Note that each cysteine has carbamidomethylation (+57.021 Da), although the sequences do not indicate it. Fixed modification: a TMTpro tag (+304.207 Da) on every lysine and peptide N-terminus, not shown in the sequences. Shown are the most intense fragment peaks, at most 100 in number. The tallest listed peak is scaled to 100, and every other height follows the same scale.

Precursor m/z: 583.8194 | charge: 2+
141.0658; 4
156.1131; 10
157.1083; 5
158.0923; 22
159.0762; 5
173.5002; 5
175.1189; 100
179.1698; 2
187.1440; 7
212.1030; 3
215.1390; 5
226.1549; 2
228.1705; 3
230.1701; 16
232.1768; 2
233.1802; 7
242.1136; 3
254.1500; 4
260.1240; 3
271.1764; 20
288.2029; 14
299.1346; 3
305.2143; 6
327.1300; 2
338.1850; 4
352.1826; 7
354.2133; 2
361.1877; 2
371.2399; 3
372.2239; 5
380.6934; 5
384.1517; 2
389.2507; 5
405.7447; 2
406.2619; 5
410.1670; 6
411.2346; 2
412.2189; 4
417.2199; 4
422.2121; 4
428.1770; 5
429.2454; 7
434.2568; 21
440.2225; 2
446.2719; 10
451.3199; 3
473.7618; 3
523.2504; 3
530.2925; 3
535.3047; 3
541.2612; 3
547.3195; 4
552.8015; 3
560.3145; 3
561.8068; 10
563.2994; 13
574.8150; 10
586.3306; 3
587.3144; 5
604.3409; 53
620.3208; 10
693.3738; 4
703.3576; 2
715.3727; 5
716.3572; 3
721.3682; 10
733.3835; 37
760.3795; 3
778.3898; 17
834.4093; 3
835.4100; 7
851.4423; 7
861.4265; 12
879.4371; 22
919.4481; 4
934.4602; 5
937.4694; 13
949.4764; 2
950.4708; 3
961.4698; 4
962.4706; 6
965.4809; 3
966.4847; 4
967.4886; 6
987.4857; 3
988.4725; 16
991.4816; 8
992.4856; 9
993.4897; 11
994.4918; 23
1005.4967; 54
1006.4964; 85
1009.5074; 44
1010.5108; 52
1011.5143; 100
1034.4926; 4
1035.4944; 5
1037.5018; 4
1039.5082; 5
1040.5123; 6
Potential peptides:
#1 EEGTGTLR (99%)
Mods: only the fixed ones
Calculated monoisotopic mass: 1165.6264 Da
Precursor mass error: -1.8 ppm
Explained intensity: 41%
Cleavages seen: 7 of 7
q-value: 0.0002
Measured neutral mass: 1165.624 Da
Order taken from the database: none
Marked peaks:
- 175.1189: y1
- 288.2029: y2
- 389.2507: y3
- 446.2719: y4
- 547.3195: y5
- 604.3409: y6
- 733.3835: y7
- 434.2568: b1
- 563.2994: b2
- 620.3208: b3
- 721.3682: b4
- 778.3898: b5
- 879.4371: b6
- 157.1083: y1-H2O
- 158.0923: y1-NH3
- 271.1764: y2-NH3
- 371.2399: y3-H2O
- 372.2239: y3-NH3
- 429.2454: y4-NH3
- 530.2925: y5-NH3
- 586.3306: y6-H2O
- 587.3144: y6-NH3
- 715.3727: y7-H2O
- 716.3572: y7-NH3
- 703.3576: b4-H2O
- 760.3795: b5-H2O
- 861.4265: b6-H2O
- 406.2619: a1
- 535.3047: a2
- 693.3738: a4
- 851.4423: a6
- 574.8150: p-H2O 2+
- 242.1136: int TGT-H2O
- 260.1240: int TGT
- 305.2143: whole tag

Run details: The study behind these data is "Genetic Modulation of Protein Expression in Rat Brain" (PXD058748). The specimen is from Rattus norvegicus. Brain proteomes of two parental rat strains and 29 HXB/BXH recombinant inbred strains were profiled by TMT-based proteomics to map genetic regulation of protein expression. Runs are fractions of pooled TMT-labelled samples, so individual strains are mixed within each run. Experimental condition: material: whole brain. Proteolysis: trypsin. Fragment spectra were generated by HCD and measured on Orbitrap Fusion.